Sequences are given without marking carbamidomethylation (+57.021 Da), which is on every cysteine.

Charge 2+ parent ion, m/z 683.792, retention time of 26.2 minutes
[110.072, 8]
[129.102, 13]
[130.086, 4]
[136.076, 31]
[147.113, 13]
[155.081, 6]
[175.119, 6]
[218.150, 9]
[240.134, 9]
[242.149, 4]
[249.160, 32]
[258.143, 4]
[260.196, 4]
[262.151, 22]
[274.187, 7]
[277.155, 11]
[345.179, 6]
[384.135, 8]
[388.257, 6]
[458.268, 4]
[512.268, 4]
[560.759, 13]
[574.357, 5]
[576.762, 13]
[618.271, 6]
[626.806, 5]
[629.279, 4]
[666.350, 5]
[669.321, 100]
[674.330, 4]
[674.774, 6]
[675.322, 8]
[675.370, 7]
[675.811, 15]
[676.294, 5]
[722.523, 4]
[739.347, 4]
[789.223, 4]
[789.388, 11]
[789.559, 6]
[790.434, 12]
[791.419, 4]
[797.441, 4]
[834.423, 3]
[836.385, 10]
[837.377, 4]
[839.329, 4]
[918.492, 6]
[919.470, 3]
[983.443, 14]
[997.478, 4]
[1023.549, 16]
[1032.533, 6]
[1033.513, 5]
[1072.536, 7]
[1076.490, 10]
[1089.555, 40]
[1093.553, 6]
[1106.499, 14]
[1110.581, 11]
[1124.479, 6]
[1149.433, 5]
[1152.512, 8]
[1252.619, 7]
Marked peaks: {"imm(H)": 110.07, "y1-H2O": 129.10, "y1-NH3": 130.09, "y1": 147.11, "y2": 218.15, "b3": 384.14, "y9^2": 560.76, "y10^2": 618.27, "y7": 836.39, "y8": 983.44, "b9": 1149.43}
Match: MN(deam)HFTCLEDAK (probable, 90%)
Mods: deamidation on N2 | Calculated mass: 1365.5693 Da | Share of listed intensity explained: 16% | Cleavages seen: 6 of 10 | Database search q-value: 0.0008 | Protein: Protein mono-ADP-ribosyltransferase PARP3 (Parp3, Q3ULW8) | Measured neutral mass: 1365.569 Da | Order not shown by the fragments: T5-D9

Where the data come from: The sample material stems from Mus musculus. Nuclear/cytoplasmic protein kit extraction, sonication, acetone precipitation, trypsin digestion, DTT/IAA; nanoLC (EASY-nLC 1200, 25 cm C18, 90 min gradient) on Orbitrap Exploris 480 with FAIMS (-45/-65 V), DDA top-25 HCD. Recorded for this sample: material: primary myoblasts; genotype: floxed control (Tnf flox); time: 2 days differentiation; extract: nuclear protein fraction. Cleavage enzyme: trypsin. Mass spectrometer: Orbitrap Exploris 480. Fragmentation method: HCD.